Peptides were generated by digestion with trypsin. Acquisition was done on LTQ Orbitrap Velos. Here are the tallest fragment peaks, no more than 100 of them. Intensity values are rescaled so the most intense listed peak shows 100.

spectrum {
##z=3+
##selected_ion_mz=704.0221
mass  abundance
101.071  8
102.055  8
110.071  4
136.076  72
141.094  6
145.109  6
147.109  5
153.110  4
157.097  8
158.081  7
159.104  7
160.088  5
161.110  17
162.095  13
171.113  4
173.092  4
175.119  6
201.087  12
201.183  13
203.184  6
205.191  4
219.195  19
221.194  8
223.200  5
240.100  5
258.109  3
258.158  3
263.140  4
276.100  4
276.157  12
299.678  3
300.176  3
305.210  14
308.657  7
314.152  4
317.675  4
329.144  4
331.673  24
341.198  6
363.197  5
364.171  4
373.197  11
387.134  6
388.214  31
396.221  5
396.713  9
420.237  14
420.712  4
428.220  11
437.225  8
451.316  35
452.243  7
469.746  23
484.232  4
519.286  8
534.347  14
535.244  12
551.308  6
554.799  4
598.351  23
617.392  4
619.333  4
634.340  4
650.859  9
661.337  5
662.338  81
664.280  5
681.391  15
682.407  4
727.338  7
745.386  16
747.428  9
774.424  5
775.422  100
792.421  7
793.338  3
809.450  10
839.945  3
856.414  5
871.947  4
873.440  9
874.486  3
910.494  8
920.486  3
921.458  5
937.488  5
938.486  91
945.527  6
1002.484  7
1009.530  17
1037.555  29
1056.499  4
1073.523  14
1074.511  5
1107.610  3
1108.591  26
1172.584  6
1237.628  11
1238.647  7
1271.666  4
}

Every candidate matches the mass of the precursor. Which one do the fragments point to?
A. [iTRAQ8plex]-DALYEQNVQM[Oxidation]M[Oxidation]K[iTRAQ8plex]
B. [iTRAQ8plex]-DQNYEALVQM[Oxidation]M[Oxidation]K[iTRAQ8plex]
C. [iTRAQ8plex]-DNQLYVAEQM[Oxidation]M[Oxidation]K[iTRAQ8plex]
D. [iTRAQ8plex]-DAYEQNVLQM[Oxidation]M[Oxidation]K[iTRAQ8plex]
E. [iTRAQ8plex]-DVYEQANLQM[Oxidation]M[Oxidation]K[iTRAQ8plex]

Candidate C, [iTRAQ8plex]-DNQLYVAEQM[Oxidation]M[Oxidation]K[iTRAQ8plex].

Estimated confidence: probable
Peak annotations: b4 (775.422), b5 (938.486), b3 (662.338), immonium Y (136.076), y1 (451.316), b6 (1037.555), b7 (1108.591), y2 (598.351), y6-CH4SO (1009.530), y3 (745.386), y3-CH4SO (681.391), b1 (420.237), y6 (1073.523), cleaved tag (305.210), int. AE (201.087), y3++ (373.197), b8 (1237.628), y4-CH4SO (809.450), y4 (873.440), a4 (747.428), a5 (910.494), y4++ (437.225), immonium E (102.055), immonium Q (101.071), y5 (1002.484), y3-CH4SO++ (341.198), y7 (1172.584), b5-NH3 (921.458), y4-NH3 (856.414), a3 (634.340), int. VA (171.113), int. AEQ (329.144), int. QM[Oxidation] (276.100), int. YV (263.140), y6-NH3 (1056.499), int. AE-CO (173.092), int. EQ (258.109), y2++ (299.678)